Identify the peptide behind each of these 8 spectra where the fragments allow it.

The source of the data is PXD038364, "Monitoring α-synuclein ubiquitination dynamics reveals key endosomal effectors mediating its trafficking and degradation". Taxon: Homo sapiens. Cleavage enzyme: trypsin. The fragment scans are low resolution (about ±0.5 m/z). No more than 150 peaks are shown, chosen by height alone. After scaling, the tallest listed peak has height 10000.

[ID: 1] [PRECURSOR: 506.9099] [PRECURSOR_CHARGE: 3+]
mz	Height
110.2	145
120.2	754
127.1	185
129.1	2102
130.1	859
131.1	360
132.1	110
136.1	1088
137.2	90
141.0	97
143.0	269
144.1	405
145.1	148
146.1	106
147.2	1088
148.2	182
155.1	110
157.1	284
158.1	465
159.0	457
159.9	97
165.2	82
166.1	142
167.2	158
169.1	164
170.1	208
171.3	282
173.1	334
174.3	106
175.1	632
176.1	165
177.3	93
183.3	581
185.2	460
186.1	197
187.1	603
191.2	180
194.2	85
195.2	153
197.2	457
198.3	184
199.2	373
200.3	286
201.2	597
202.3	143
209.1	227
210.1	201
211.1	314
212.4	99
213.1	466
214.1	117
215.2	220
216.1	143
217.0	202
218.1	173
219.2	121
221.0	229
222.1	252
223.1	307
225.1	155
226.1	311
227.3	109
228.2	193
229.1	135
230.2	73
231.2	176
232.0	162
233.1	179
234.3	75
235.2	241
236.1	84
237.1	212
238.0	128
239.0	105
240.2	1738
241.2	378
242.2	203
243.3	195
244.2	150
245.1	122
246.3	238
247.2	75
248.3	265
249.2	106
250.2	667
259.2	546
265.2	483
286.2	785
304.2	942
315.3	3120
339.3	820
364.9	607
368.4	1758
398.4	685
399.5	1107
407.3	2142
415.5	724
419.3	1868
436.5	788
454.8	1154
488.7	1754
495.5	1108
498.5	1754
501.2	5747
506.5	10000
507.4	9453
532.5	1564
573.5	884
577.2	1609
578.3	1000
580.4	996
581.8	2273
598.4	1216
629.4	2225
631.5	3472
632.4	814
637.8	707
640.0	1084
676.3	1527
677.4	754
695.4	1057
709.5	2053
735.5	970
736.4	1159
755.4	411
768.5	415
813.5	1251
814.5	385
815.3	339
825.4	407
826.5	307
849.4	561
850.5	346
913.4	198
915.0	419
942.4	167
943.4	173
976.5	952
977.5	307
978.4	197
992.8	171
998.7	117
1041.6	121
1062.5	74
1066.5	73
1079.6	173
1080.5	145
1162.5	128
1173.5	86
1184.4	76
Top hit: EKVWYHVC[+125.0477]SSR, probability 90%
Taxon: Homo sapiens
Peak identities: 110.2 (imm. H), 136.1 (imm. Y), 158.1 (y1-NH3), 175.1 (y1), 240.2 (b2-H2O), 315.3 (b7(3+)), 398.4 (y6-H2O(2+)), 407.3 (y6(2+)), 488.7 (y7(2+)), 501.2 (p-H2O(3+)), 577.2 (y4), 581.8 (y8(2+)), 629.4 (b9(2+)), 631.5 (y9(2+)), 676.3 (y5), 677.4 (y5 M+1), 695.4 (y10(2+)), 813.5 (y6), 814.5 (y6 M+1), 942.4 (b7), 976.5 (y7), 977.5 (y7 M+1), 1162.5 (y8)

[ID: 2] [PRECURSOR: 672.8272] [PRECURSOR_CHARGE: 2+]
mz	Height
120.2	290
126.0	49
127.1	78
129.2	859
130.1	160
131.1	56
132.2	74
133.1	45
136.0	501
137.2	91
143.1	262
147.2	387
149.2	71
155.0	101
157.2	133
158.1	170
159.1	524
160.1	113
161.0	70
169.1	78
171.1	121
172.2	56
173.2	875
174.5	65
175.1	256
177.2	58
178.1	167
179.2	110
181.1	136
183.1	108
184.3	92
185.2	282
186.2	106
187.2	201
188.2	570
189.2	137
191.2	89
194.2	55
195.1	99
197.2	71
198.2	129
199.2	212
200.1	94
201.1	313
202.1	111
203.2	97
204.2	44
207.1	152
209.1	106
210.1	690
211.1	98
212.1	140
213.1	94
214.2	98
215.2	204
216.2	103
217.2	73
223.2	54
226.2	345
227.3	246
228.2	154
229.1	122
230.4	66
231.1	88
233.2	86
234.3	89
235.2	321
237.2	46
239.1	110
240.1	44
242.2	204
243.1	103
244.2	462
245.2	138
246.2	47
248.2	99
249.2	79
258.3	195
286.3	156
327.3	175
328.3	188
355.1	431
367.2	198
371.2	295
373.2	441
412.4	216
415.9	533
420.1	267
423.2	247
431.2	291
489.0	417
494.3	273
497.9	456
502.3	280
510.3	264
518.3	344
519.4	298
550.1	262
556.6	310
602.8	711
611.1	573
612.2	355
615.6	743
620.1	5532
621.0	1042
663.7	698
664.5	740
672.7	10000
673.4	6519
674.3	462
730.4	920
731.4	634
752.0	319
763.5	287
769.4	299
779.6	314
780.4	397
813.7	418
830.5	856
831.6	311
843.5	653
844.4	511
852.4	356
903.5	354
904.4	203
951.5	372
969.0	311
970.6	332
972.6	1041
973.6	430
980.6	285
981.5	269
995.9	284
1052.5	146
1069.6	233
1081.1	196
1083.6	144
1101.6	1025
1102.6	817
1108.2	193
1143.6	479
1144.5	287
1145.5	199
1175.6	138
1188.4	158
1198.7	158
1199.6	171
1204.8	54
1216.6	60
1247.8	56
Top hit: DKEEIVIC[+125.0477]DR, probability 90%
Taxon: Homo sapiens
Peak identities: 157.2 (y1-H2O), 175.1 (y1), 226.2 (b2-H2O), 244.2 (b2), 373.2 (b3), 502.3 (b4), 518.3 (y3), 615.6 (y9(2+)), 663.7 (p-H2O(2+)), 730.4 (y5), 843.5 (y6), 972.6 (y7), 973.6 (y7 M+1), 1083.6 (y8-H2O), 1101.6 (y8), 1102.6 (y8 M+1)

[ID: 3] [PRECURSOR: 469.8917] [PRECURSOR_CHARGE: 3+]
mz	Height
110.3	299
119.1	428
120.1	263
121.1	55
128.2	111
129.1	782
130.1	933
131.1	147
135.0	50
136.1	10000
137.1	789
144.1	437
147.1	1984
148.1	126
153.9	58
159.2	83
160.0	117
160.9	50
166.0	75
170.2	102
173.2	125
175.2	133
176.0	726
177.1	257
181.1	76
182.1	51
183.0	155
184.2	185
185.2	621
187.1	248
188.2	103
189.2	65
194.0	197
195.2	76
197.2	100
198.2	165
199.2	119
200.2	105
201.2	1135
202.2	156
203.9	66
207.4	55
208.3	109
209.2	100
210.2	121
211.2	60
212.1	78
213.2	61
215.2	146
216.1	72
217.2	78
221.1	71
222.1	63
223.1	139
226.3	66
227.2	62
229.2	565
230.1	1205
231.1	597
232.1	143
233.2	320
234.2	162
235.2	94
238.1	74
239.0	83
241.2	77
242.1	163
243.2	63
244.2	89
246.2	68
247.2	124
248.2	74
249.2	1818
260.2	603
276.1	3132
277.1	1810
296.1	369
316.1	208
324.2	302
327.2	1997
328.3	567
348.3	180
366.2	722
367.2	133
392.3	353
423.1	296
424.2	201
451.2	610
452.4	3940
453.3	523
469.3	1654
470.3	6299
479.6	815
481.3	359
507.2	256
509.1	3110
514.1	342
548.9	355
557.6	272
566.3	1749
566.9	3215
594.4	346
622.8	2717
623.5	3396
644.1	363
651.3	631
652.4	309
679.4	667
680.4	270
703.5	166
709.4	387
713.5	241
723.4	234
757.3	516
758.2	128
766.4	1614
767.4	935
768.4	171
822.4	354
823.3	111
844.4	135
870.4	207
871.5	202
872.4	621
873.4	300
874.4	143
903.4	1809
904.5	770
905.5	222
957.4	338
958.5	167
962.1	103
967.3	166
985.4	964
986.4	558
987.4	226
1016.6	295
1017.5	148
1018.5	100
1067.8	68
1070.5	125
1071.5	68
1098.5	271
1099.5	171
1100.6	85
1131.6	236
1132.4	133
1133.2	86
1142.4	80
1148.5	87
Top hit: YLDLHDC[+125.0477]YLK, probability 90%
Taxon: Homo sapiens
Peak identities: 130.1 (y1-NH3), 136.1 (imm. Y), 147.1 (y1), 249.2 (a2), 260.2 (y2), 392.3 (b3), 452.4 (y6(2+)), 509.1 (y7(2+)), 566.3 (y8(2+)), 622.8 (y9(2+)), 651.3 (y4), 652.4 (y4 M+1), 757.3 (b6), 758.2 (b6 M+1), 766.4 (y5), 767.4 (y5 M+1), 903.4 (y6), 904.5 (y6 M+1), 985.4 (b7), 986.4 (b7 M+1), 1016.6 (y7), 1017.5 (y7 M+1), 1131.6 (y8), 1132.4 (y8 M+1)

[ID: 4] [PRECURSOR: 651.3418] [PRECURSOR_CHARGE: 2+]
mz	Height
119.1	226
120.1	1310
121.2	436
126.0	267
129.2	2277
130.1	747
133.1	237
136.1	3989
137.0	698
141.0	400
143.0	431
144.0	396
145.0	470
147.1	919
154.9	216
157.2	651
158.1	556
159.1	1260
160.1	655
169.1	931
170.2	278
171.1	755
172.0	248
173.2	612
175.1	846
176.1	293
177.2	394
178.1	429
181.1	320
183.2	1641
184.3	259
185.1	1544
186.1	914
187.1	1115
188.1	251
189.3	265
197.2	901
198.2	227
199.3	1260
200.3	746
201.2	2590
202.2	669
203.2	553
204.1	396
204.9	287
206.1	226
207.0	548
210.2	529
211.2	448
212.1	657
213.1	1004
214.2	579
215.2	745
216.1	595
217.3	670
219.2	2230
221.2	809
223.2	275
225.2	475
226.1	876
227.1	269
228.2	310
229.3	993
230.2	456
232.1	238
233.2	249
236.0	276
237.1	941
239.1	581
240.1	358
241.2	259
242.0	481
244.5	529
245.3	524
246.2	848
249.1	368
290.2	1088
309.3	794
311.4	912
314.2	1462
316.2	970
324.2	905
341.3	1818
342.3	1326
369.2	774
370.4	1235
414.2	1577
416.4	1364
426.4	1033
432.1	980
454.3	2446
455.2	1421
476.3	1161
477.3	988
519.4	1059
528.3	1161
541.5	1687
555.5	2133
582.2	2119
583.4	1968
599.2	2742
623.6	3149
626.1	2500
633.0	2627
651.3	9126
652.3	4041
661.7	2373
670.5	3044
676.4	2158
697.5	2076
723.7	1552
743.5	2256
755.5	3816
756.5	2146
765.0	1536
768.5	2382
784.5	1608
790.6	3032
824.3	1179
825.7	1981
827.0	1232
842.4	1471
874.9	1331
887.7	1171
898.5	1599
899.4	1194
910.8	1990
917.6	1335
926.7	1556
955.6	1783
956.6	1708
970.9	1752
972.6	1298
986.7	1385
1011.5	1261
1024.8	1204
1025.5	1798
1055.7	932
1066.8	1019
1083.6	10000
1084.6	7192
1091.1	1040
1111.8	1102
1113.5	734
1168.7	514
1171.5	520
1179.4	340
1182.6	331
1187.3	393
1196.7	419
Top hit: KIVITDC[+125.0477]GQLS, probability 90%
Taxon: Homo sapiens
Peak identities: 201.2 (y2-H2O), 219.2 (y2), 225.2 (b2-NH3), 324.2 (b3-NH3), 341.3 (b3), 426.4 (a4), 454.3 (b4), 555.5 (b5), 670.5 (b6), 898.5 (b7), 1083.6 (b9), 1084.6 (b9 M+1), 1168.7 (a10), 1196.7 (b10)

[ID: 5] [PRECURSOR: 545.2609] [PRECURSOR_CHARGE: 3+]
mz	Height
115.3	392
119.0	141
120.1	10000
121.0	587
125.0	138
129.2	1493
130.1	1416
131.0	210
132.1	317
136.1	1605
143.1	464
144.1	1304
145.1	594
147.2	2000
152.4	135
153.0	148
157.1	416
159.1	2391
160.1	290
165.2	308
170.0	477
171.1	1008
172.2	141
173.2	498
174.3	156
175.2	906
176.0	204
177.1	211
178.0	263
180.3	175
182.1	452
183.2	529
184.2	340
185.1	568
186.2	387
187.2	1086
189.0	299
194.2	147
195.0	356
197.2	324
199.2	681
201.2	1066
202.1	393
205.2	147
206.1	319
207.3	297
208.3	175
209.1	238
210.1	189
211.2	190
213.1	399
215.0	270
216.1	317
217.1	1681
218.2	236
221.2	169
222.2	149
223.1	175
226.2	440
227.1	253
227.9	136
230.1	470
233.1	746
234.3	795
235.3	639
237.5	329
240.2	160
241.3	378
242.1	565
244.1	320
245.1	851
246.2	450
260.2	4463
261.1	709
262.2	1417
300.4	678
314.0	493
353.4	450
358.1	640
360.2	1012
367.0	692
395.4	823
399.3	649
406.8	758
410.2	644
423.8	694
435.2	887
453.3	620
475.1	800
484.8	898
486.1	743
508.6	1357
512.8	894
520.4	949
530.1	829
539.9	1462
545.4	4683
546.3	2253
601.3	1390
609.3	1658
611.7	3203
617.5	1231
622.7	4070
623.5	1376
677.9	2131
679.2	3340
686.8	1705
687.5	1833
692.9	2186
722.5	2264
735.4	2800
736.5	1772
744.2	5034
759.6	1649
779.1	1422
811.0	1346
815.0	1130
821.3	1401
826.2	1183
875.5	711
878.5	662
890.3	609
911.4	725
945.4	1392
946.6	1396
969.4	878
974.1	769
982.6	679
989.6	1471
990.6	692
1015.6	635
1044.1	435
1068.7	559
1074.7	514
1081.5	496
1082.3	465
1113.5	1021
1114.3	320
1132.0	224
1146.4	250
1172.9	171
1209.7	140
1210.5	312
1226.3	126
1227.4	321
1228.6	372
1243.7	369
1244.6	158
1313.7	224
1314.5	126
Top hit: FNEC[+125.0477]GHVLYADIK, probability 90%
Taxon: Homo sapiens
Peak identities: 120.1 (imm. F), 129.2 (y1-H2O), 136.1 (imm. Y), 147.2 (y1), 244.1 (b2-H2O), 245.1 (b2-NH3), 260.2 (y2), 262.2 (b2), 508.6 (y9(2+)), 601.3 (b4-H2O), 609.3 (y5), 622.7 (y10(2+)), 677.9 (y11-H2O(2+)), 679.2 (b11-H2O(2+) or b11-NH3(2+)), 686.8 (y11(2+)), 722.5 (y6), 744.2 (y12(2+)), 1015.6 (y9), 1243.7 (y10), 1244.6 (y10 M+1)

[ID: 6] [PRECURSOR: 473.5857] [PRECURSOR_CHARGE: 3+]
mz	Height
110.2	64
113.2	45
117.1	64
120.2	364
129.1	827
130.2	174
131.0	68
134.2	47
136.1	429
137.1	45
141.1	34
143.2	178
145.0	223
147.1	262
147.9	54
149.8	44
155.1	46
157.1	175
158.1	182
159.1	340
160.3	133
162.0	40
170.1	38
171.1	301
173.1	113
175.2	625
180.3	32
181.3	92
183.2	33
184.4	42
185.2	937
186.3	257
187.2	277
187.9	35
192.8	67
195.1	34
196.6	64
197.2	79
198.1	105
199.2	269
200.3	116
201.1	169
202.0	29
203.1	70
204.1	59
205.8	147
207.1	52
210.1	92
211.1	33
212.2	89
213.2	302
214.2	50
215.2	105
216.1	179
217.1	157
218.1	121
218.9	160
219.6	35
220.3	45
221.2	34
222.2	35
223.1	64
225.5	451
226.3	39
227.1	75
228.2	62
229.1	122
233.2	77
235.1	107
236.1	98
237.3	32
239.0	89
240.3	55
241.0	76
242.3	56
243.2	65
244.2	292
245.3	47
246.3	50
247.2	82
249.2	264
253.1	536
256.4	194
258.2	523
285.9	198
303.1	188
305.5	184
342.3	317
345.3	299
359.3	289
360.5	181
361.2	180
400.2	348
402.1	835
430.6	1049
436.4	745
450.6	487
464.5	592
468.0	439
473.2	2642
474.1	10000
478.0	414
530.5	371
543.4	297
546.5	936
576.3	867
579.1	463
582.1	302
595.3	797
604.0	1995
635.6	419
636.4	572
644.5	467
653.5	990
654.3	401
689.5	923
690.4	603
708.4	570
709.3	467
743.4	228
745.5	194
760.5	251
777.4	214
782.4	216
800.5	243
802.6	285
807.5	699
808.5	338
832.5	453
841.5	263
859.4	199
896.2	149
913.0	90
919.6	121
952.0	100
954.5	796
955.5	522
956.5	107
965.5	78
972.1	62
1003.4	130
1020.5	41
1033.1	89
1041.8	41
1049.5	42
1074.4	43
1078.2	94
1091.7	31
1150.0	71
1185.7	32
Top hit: QQAIM(+15.99)AAEEKRK, probability 75%
Peak identities: 129.1 (y1-H2O or b2(2+)), 147.1 (y1), 229.1 (a2), 303.1 (y2), 345.3 (y5(2+)), 430.6 (b8(2+)), 543.4 (y4-NH3), 546.5 (y9(2+)), 582.1 (y10(2+)), 689.5 (y5), 760.5 (y6), 859.4 (b8)

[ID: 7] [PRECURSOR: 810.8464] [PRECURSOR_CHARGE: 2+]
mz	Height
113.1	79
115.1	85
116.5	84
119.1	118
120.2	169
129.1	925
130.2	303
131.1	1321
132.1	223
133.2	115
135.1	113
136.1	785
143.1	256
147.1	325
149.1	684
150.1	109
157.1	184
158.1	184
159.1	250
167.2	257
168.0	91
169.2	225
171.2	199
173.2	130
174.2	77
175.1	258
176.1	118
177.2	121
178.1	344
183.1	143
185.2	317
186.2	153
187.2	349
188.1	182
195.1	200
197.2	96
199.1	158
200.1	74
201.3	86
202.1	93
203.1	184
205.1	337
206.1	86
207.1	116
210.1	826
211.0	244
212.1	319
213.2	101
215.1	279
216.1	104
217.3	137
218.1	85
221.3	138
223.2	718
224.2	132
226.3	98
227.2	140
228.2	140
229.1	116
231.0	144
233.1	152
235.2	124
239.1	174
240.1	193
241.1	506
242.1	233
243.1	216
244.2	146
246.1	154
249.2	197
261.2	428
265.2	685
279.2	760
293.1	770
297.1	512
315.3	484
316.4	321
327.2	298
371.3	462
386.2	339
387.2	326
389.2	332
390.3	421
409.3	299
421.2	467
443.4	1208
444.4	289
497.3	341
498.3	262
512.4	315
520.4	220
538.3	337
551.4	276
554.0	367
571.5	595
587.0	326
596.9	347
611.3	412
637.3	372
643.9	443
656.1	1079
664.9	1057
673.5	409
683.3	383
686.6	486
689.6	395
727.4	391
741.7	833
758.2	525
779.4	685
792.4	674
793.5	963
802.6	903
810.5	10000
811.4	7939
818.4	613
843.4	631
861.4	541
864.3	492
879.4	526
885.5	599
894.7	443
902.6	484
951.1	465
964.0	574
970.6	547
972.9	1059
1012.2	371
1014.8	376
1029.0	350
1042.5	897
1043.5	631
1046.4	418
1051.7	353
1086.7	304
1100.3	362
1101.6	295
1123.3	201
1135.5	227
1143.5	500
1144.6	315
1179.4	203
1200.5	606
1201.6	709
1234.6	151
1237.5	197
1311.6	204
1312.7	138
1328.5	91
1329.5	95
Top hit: YEQGTGC[+125.0477]WQGPNR, probability 90%
Taxon: Homo sapiens
Peak identities: 157.1 (y1-H2O), 159.1 (imm. W), 175.1 (y1), 265.2 (a2), 293.1 (b2), 386.2 (y3), 421.2 (b3), 443.4 (y4), 444.4 (y4 M+1), 571.5 (y5), 664.9 (y11(2+)), 864.3 (b7), 1042.5 (y8), 1043.5 (y8 M+1), 1143.5 (y9), 1144.6 (y9 M+1), 1200.5 (y10), 1311.6 (y11-NH3), 1312.7 (y11-NH3 M+1), 1328.5 (y11), 1329.5 (y11 M+1)

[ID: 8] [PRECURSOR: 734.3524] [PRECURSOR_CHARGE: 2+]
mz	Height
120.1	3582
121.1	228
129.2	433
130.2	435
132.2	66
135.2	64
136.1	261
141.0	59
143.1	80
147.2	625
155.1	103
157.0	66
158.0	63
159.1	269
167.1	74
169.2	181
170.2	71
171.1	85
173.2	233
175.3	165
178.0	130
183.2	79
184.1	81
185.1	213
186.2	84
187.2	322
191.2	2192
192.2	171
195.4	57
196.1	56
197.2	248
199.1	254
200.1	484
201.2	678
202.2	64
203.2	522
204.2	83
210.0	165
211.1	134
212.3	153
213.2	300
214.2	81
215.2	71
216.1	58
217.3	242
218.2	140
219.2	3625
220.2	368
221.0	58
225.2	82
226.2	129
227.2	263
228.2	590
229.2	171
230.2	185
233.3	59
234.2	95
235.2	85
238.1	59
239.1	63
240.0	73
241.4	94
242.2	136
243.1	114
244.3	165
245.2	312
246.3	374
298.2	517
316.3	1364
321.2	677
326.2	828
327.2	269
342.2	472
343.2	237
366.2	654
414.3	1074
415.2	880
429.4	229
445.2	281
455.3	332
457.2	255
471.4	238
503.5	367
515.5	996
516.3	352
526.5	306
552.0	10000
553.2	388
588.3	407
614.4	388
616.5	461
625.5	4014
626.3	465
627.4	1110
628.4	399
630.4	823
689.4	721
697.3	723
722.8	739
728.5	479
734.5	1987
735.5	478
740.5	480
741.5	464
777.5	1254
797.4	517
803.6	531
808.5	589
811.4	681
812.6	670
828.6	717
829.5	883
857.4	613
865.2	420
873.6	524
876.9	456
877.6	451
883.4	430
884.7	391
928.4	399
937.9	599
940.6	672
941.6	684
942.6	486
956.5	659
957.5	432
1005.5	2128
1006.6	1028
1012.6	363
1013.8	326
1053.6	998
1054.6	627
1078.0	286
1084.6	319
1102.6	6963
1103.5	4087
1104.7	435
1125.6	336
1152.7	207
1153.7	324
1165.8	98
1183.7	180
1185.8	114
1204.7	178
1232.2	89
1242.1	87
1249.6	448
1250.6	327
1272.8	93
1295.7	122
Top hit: AFFPC[+125.0477]FDTPAVK, probability 90%
Taxon: Homo sapiens
Peak identities: 120.1 (imm. F), 129.2 (y1-H2O), 130.2 (y1-NH3), 147.2 (y1), 191.2 (a2), 201.2 (b2-H2O), 219.2 (b2), 228.2 (y2-H2O), 246.3 (y2), 366.2 (b3), 414.3 (y4), 445.2 (b4-H2O), 515.5 (y5), 516.3 (y5 M+1), 552.0 (y9(2+)), 625.5 (y10(2+)), 630.4 (y6), 777.5 (y7), 1005.5 (y8), 1006.6 (y8 M+1), 1084.6 (y9-H2O), 1102.6 (y9), 1103.5 (y9 M+1), 1249.6 (y10), 1250.6 (y10 M+1)